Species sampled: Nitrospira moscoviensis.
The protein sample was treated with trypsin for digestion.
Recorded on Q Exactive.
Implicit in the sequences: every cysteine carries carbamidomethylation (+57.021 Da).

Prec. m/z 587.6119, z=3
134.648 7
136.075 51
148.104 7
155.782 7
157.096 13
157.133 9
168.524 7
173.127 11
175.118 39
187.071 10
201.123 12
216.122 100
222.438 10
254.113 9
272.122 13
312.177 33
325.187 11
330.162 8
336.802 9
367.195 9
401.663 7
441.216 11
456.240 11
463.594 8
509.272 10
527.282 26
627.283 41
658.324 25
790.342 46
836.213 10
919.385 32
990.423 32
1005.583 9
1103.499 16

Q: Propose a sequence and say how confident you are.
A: PSSLAAMLAEYGEEHR
Assignment confidence: 99%
Other possibilities: none

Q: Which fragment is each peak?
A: 175.118 = y1, 312.177 = y2, 441.216 = y3, 627.283 = y5, 790.342 = y6, 919.385 = y7, 990.423 = y8, 1103.499 = y9, 272.122 = b3, 456.240 = b5, 527.282 = b6, 658.324 = b7, 254.113 = b3-H2O, 367.195 = b4-H2O, 509.272 = b6-H2O, 157.096 = a2, 173.127 = int SL-CO, 187.071 = int GE, 201.123 = int SL, 136.075 = Imm-Y

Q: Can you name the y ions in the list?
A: y1, y2, y3, y5, y6, y7, y8 and y9.